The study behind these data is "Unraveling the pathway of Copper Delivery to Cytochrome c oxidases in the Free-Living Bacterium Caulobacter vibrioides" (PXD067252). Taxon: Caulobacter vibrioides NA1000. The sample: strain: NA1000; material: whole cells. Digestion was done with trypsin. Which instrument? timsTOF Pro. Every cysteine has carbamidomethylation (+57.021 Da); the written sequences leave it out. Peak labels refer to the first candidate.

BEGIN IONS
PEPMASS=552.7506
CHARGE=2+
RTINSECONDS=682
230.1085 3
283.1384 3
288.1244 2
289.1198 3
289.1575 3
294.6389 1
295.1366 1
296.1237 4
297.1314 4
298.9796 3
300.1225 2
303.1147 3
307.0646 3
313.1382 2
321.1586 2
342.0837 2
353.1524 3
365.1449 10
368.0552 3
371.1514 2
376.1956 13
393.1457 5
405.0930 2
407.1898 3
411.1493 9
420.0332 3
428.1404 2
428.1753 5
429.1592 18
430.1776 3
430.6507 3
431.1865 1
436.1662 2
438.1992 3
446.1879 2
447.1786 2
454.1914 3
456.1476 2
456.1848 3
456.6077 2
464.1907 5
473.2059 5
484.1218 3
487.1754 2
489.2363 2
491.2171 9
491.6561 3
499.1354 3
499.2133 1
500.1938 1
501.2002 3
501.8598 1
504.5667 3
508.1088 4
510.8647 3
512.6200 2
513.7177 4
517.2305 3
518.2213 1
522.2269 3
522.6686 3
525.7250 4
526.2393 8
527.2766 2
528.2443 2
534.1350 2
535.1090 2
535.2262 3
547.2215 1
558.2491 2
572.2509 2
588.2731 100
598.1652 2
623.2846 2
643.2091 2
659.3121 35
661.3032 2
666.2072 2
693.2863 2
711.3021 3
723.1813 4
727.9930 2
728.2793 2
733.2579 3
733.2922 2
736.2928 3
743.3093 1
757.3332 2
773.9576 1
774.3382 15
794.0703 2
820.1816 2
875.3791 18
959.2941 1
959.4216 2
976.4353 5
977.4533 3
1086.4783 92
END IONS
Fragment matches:
289.16,y3 +GGR
376.20,y4 +S
491.22,y5 +D
588.27,y6 +P
294.64,y6++
659.31,y7 +A
774.34,y8 +D
875.38,y9 +T
438.20,y9++
976.44,y10 +T
446.19,b4
517.23,b5 +A
473.21,y5-H2O
321.16,y7-H2O++
959.42,y10-NH3
428.18,b4-H2O
429.16,b4-NH3
499.21,b5-H2O
500.19,b5-NH3
711.30,b7-H2O
Candidate: QTTDAPDSGGR, 99%
Molecular formula: C42H69N15O20
Calculated mass: 1103.4843 Da
Intensity explained: 44%
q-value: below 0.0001
Organism: Caulobacter vibrioides